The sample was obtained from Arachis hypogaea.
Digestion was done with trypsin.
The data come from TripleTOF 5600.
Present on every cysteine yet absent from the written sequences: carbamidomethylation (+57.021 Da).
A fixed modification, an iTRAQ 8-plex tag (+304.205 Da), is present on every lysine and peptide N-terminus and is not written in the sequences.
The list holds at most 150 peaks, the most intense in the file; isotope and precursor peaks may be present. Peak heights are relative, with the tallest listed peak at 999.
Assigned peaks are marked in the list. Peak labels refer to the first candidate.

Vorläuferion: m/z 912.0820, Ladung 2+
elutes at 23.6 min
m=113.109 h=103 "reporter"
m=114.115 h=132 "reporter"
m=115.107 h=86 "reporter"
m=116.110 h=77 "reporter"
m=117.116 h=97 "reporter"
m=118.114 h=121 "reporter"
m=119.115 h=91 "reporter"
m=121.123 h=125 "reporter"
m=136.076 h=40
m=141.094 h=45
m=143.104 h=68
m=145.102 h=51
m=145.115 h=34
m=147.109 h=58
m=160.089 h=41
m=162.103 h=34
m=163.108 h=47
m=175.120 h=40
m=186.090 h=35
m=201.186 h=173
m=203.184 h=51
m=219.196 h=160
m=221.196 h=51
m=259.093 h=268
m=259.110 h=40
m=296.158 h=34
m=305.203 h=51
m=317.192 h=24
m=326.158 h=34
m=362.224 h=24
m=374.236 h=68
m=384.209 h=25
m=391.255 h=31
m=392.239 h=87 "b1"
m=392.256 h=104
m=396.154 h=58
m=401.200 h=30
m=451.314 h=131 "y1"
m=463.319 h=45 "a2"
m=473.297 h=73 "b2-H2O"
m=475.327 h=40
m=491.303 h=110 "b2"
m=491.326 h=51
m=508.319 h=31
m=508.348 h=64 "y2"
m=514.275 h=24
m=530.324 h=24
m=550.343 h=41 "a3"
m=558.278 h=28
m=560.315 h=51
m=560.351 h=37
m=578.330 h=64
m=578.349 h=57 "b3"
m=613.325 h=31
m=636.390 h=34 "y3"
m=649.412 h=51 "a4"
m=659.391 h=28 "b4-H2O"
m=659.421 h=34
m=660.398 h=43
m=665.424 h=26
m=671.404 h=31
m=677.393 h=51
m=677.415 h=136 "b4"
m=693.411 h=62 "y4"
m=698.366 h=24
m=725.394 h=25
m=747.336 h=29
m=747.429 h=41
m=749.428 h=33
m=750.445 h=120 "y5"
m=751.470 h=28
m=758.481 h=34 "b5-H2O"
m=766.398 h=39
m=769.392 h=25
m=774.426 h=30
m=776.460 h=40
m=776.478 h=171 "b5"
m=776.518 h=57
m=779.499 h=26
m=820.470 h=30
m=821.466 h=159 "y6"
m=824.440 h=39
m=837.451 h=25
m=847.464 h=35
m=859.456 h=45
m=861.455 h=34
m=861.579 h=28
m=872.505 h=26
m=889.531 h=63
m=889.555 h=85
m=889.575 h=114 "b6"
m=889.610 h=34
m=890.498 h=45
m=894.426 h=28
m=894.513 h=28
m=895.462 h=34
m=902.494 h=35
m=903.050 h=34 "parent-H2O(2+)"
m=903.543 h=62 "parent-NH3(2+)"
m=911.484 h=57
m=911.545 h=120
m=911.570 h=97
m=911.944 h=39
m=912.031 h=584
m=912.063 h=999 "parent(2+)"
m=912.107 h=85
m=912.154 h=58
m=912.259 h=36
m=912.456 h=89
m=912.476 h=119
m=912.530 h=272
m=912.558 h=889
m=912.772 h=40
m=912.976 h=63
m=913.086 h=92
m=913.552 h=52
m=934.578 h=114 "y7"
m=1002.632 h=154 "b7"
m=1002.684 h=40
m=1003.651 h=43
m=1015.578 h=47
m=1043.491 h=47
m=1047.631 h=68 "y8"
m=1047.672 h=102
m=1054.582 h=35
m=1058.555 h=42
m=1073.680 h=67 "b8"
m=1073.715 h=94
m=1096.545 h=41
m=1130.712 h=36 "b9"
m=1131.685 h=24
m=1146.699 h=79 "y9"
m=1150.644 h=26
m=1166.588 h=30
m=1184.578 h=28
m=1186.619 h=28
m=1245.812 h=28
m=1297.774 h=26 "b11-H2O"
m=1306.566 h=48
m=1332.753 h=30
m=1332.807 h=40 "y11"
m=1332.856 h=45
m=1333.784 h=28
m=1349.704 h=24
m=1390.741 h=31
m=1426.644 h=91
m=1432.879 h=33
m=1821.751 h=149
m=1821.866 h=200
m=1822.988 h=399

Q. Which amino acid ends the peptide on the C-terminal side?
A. Lysine (K)

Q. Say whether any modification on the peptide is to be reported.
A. No modification to report.

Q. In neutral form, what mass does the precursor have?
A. The m/z less the proton mass (1.00728), all multiplied by 2, is 1822.149 Da.

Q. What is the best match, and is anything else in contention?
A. SVSVVLLAGGQGK
Reliability: very high, 99%

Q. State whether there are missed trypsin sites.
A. None present.